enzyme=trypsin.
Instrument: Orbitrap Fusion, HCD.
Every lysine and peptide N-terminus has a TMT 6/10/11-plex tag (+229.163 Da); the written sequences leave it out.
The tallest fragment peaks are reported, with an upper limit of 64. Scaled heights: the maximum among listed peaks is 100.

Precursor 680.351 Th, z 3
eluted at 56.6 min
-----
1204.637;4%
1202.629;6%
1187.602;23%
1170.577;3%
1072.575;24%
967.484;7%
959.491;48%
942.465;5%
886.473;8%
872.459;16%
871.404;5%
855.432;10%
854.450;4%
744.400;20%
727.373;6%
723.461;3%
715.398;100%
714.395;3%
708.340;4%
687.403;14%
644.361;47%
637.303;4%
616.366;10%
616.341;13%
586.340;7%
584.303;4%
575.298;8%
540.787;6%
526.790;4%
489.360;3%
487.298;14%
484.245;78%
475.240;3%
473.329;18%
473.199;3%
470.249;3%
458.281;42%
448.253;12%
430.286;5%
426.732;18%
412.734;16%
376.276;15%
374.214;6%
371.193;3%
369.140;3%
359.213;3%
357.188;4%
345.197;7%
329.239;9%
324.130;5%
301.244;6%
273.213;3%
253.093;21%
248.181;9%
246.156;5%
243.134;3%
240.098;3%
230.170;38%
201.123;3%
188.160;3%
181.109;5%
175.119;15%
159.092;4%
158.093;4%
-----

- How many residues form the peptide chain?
  Peptide length = 15 residues.

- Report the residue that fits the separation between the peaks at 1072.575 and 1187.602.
  Gap: 115.027 | Match: aspartate (D) | Residue mass: 115.027

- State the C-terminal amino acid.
  Residue: arginine (R).

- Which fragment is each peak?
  [(158.093, "y(1)-17"), (159.092, "imm. W"), (175.119, "y(1)"), (201.123, "int. LS"), (230.170, "tag ion"), (243.134, "int. EL"), (246.156, "y(2)"), (253.093, "int. HD"), (301.244, "a(1)"), (324.130, "int. AHD"), (329.239, "b(1)"), (357.188, "y(3)-17"), (371.193, "int. QEL"), (374.214, "y(3)"), (426.732, "b(5)^2"), (430.286, "a(2)"), (458.281, "b(2)"), (473.199, "int. SQQE"), (475.240, "b(6)-18^2"), (484.245, "b(6)^2"), (487.298, "y(4)"), (540.787, "b(7)^2"), (575.298, "b(8)-18^2"), (584.303, "b(8)^2"), (616.341, "y(5)"), (616.366, "a(3)"), (644.361, "b(3)"), (687.403, "a(4)"), (715.398, "b(4)"), (727.373, "y(6)-17"), (744.400, "y(6)"), (854.450, "y(7)-18"), (855.432, "y(7)-17"), (872.459, "y(7)"), (942.465, "y(8)-17"), (959.491, "y(8)"), (967.484, "b(6)"), (1072.575, "y(9)"), (1170.577, "y(10)-17"), (1187.602, "y(10)")]

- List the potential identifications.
  VEWAHDLSQQELQAR (90%)

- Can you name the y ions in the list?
  y1, y2, y3, y4, y5, y6, y7, y8, y9 and y10.